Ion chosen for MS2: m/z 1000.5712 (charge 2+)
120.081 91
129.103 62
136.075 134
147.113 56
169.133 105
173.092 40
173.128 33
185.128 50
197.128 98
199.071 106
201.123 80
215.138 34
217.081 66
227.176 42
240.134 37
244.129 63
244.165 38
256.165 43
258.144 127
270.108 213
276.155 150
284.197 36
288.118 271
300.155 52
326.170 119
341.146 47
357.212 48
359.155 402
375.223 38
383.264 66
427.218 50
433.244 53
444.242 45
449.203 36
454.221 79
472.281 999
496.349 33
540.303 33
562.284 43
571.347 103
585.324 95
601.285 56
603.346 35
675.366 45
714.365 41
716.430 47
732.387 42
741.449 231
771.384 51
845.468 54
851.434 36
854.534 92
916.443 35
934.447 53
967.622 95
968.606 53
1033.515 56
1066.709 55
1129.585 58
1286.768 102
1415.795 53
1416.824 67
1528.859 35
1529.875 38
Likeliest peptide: DTAALLEGYVLIGLVPVEK
Match probability: 99%
Elemental formula: C93H154N20O28; Mass error: +1.9 ppm; Backbone bonds with an ion: 15 of 18; Measured neutral mass: 1999.128 Da; Residues the ladder does not order: D1-T2, G13-L14
Fragment assignments: y_1-H2O 129.103; imm Y 136.075; y_1 147.113; int VP-CO 169.133; int TA 173.092; int AL 185.128; int VP 197.128; b_2-H2O 199.071; b_2 217.081; int LL 227.176; int TAA 244.129; int AAL 256.165; y_2-H2O 258.144; b_3-H2O 270.108; y_2 276.155; int LIG 284.197; b_3 288.118; int LEG 300.155; int PVE 326.170; b_4-H2O 341.146; y_3-H2O 357.212; b_4 359.155; y_3 375.223; int VLIG 383.264; int GYVL 433.244; int EGYV 449.203; y_5 571.347; b_6 585.324; b_7 714.365; y_7 741.449; b_8 771.384; y_8 854.534; b_9-H2O 916.443; b_9 934.447; y_9 967.622; b_10 1033.515; y_12 1286.768; b_15 1528.859; b_15 isotope 1529.875

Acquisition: This sample is of Drosophila melanogaster origin. Protease used: trypsin. The spectra come from Q Exactive, and fragmentation was by HCD.